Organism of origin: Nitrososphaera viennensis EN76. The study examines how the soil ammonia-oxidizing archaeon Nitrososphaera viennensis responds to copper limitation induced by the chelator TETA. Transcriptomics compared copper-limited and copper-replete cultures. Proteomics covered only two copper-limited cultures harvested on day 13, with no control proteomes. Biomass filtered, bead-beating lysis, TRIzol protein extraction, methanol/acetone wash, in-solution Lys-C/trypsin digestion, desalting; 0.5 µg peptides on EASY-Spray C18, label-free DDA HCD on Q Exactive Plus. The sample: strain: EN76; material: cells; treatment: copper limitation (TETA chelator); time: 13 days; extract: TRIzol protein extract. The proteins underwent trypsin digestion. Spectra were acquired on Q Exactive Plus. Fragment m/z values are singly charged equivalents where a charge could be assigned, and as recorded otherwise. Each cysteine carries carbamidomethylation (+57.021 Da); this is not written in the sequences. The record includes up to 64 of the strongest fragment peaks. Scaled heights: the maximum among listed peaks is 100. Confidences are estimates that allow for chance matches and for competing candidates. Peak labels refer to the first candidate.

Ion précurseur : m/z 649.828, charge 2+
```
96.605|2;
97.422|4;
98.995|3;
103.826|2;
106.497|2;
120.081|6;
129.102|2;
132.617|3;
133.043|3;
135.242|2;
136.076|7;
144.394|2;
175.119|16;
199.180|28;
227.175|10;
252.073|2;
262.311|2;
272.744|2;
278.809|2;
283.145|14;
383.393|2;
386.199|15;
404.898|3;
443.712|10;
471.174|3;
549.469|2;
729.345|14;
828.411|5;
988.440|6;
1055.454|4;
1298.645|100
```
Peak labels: y1 (175.119); y5++ (386.199); y6++ (443.712); b2 (227.175); y8-NH3 (1055.454); a2 (199.180); precursor (1298.645); immonium Y (136.076)
Peptide call: ILADDYNRYR, 90%
Chemical formula: C57H87N17O18 | Explained intensity: 68% | From protein: CBS domain-containing protein (NVIE_003940, A0A060HMZ3) | Species: Nitrososphaera viennensis | Observed mass: 1297.641 Da | Residues whose order the peaks leave open: A3-D4, Y6-Y9